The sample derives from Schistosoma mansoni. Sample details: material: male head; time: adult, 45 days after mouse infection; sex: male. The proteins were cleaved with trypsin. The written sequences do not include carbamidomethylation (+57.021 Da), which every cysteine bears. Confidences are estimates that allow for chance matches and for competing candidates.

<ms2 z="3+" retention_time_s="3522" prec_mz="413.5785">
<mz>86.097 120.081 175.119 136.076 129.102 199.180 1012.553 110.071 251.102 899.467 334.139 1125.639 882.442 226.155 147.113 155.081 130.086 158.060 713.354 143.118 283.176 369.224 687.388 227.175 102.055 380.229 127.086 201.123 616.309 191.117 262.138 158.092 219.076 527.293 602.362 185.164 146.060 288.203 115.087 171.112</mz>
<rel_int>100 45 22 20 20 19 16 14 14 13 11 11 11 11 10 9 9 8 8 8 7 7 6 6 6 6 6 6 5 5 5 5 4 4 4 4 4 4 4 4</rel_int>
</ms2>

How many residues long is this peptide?
10 amino acid residues.

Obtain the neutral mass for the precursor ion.
1237.714 Da = 3 × (m/z − 1.00728).

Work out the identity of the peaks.
y1 = 175.119 | y2 = 288.203 | y5 = 687.388 | y7 = 899.467 | y8 = 1012.553 | y9 = 1125.639 | b2 = 227.175 | y1-NH3 = 158.092 | y7-NH3 = 882.442 | a2 = 199.180 | immonium L/I = 86.097 | immonium E = 102.055

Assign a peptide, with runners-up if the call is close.
ILLPDRENIR - 99%

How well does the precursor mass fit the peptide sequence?
Using the theoretical m/z of 413.5787, one obtains an error of -0.5 ppm.

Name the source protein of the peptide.
DIF_8 (B8Y6H6), residues 261 to 270; the same sequence is also encoded elsewhere (other genes: 1).

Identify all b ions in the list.
b2.